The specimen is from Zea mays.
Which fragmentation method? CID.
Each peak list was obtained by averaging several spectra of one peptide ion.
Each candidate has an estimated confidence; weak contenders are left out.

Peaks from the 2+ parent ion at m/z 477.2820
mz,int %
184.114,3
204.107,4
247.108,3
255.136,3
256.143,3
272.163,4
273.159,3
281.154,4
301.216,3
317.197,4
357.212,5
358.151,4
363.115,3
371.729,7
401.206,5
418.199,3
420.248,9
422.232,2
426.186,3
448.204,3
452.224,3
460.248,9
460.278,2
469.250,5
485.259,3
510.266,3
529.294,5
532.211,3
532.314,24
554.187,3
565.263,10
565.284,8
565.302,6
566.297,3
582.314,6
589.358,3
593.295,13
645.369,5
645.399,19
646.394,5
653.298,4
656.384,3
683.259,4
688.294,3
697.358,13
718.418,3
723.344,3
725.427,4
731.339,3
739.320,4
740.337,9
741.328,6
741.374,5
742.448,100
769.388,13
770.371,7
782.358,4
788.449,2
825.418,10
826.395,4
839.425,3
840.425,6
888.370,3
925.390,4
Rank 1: NPPIFLPR
Est. probability: 99%
Share of listed intensity explained: 42%; Bond coverage: 5 of 7; Order taken from the database: F5-L6, P7-R8
Ions assigned: 742.448 [y6] | 532.314 [y4] | 645.399 [y5] | 420.248 [y7(2+)] | 371.729 [y6(2+)] | 646.394 [y5 13C] | 272.163 [y2] | 281.154 [a3] | 725.427 [y6-NH3] | 255.136 [y2-NH3] | 422.232 [b4]